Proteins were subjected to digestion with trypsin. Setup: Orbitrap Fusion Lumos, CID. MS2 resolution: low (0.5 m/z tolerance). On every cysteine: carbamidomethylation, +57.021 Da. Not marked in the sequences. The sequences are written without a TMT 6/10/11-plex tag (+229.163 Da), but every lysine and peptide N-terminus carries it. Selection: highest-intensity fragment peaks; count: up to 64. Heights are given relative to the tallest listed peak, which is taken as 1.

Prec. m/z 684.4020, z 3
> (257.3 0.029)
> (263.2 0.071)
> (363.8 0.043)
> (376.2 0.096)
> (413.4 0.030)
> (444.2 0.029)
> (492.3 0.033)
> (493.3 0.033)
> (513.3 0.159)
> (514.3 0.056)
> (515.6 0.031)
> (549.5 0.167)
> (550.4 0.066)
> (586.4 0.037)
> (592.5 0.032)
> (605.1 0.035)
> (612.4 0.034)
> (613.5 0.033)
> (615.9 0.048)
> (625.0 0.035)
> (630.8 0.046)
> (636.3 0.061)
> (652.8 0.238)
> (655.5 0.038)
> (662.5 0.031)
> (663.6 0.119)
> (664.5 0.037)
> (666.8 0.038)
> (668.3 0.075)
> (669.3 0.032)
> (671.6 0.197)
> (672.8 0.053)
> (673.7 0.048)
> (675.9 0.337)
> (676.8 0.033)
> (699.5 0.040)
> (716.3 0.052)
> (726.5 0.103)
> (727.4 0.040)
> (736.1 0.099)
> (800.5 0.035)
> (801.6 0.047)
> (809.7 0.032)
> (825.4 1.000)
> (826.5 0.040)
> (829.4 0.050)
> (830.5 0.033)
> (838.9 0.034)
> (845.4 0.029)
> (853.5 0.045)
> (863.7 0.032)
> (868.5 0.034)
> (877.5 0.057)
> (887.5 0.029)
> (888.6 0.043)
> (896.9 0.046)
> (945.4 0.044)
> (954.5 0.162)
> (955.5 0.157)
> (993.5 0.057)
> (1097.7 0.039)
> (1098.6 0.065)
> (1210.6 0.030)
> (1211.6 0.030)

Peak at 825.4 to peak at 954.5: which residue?
Difference 129.1, in line with glutamate (E) (residue mass 129.0).

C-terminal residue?
K, that is, lysine.

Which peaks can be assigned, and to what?
mz,ion
376.2,y1 +K
513.3,y2 +H
612.4,y3 +V
699.5,y4 +S
800.5,y5 +T
887.5,y6 +S
444.2,y6++
1097.7,y8 +PI
549.5,y8++
663.6,y10++ +VE
655.5,b4
726.5,b5 +A
825.4,b6 +V
954.5,b7 +E
514.3,y2 iso1
727.4,b5 iso1
826.5,b6 iso1

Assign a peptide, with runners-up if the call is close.
SPLQAVEPISTSVHK
Certainty: 99%

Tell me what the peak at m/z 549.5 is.
For m/z 549.5, the assignment is y8++: the last 8 residues (PISTSVHK), charge 2+.

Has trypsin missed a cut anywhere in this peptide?
No missed sites.